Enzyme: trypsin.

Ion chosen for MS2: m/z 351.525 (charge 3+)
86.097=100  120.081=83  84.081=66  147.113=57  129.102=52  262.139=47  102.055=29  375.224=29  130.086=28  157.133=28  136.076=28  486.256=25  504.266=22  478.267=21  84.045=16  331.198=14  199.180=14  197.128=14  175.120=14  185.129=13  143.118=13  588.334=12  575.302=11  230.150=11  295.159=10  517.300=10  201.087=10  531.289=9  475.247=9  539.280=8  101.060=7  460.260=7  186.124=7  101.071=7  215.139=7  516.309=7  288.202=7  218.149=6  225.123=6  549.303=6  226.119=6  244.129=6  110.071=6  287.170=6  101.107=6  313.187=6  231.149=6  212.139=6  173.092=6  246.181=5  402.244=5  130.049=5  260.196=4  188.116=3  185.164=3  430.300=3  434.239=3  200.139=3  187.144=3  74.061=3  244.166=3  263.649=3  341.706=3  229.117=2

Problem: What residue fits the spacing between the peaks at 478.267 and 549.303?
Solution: Taking the difference yields 71.036, in agreement with alanine (A), residue mass 71.037.

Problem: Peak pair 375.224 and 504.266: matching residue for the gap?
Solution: Gap of 129.042 observed, consistent with residue mass 129.043 for glutamate (E).

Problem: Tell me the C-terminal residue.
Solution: The residue is lysine (K).

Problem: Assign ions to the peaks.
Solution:
ion	m/z
y(1)(2+)	74.061
immonium E-18	84.045
immonium K-17	84.081
immonium L/I	86.097
a(1)	101.107
immonium E	102.055
immonium F	120.081
y(1)-18	129.102
y(1)-17	130.086
y(1)	147.113
internal AE-28	173.092
y(3)(2+)	188.116
internal AE	201.087
b(2)-18	212.139
internal LD	229.117
b(2)	230.150
y(2)-18	244.129
y(2)	262.139
b(3)-18	313.187
b(3)	331.198
y(3)	375.224
b(4)-18	460.260
b(4)	478.267
y(4)-18	486.256
y(4)	504.266
b(5)-18	531.289
b(5)	549.303
y(5)	575.302

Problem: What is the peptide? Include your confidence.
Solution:
- KTTFAELDK (near certain, 99%)

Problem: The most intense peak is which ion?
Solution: For m/z 86.097, the assignment is immonium L/I: the immonium ion of leucine or isoleucine.

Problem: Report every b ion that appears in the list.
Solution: b2, b3, b4 and b5.

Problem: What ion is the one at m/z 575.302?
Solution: m/z: 575.302 | Ion: y(5) | Description: the last 5 residues (AELDK), charge 1+